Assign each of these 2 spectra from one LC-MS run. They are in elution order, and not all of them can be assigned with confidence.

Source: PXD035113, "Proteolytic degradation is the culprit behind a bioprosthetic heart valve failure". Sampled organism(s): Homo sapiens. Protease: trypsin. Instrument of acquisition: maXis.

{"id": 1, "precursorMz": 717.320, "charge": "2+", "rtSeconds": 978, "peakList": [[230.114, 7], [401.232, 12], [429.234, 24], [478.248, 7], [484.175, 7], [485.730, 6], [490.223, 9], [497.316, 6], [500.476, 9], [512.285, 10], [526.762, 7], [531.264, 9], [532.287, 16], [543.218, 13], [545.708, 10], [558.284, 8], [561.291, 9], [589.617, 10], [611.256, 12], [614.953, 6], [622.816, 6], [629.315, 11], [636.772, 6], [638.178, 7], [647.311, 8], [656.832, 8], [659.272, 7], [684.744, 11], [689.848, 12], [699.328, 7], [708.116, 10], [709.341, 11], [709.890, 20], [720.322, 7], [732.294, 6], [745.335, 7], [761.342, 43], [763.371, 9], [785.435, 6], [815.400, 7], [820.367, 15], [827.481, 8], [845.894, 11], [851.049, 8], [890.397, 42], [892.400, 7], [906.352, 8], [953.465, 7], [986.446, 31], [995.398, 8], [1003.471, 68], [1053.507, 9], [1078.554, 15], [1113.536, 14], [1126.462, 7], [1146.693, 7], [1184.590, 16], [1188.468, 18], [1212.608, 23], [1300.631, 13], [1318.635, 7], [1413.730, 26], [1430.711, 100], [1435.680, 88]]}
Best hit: GEYPPDQESGGAAR (0.45); something unlisted (0.55)
Peak assignments:
mz,ion
647.311,y7
890.397,y9
659.272,b6
1188.468,b12

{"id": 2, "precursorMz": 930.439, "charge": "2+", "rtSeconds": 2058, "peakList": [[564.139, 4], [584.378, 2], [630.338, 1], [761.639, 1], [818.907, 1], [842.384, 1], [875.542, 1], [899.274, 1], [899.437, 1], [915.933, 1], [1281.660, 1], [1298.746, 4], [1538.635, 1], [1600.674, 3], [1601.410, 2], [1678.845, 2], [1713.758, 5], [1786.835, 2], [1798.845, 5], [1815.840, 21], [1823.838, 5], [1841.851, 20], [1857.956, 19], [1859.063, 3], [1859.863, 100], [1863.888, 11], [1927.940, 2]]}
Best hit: not identified